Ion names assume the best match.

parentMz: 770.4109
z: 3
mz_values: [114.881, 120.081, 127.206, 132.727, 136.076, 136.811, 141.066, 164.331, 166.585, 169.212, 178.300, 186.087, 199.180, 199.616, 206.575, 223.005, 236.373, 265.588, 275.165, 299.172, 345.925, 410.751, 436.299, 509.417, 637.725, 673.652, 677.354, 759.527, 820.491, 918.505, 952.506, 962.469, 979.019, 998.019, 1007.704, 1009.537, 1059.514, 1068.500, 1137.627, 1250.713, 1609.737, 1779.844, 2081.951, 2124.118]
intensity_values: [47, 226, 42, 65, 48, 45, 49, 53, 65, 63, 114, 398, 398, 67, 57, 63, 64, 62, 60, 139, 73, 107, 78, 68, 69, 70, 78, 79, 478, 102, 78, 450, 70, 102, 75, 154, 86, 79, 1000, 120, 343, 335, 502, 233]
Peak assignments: 820.49 (y(7)); 410.75 (y(7) 2+); 1137.63 (y(10)); 1250.71 (y(11)); 2124.12 (y(18)); 186.09 (b(2)); 299.17 (b(3)); 1059.51 (b(9)); 120.08 (imm. F); 136.08 (imm. Y)
Proposed sequence: ANLQELDQFLGPYPYATLKK - highly likely, 90%
Modified residues: none
Elemental formula: C108H165N25O31
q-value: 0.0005
Source protein: Protein AAR2 homolog (AAR2, Q9Y312)
Residues: 113-132
Taxon: Homo sapiens
Precursor neutral mass: 2308.211 Da

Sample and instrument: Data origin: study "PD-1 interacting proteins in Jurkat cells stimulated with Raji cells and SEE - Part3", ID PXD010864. Species sampled: Homo sapiens. The sample was digested using trypsin. Run on Orbitrap Fusion Lumos. Note that fragments of known charge are reported as if singly charged.